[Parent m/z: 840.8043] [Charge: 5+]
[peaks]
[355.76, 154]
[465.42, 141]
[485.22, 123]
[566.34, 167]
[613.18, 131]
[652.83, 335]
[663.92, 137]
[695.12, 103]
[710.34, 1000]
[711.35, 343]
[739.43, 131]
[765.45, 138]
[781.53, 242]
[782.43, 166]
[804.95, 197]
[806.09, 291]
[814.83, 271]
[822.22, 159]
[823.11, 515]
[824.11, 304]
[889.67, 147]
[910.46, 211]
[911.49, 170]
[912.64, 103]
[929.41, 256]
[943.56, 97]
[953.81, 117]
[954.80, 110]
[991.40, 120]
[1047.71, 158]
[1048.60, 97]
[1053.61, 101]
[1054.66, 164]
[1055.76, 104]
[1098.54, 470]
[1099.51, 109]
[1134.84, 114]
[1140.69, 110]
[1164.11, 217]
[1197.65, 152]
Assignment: N(deam)PFNKPNIETGENHN(deam)GQSISNENDVKPISIEAPQFYR (doubtful, 15%) or NPFNKPNIETGEN(deam)HN(deam)GQSISNENDVKPISIEAPQFYR (doubtful, 10%) or NPFN(deam)KPNIETGENHN(deam)GQSISNENDVKPISIEAPQFYR (doubtful, 5%) or NPFNKPN(deam)IETGENHN(deam)GQSISNENDVKPISIEAPQFYR (doubtful, 5%)
Localization is not certain.
Fragment assignments (best match):
y3 485.22
y4 613.18
y5 710.34
y5++ 355.76
y6 781.53
y7 910.46
b18++ 991.40
b19++ 1047.71
b31+++ 1140.69
y25+++ or y16++ 953.81
y5 isotope 711.35

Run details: This sample is of Saccharomyces cerevisiae origin. Experimental condition: material: Snf2-GFP affinity purification; extract: GFP nanobody pull-down, in-gel trypsin digest. Peptides were produced with trypsin as the protease. Data acquired on Orbitrap Fusion. The fragment scans are low resolution (about ±0.5 m/z).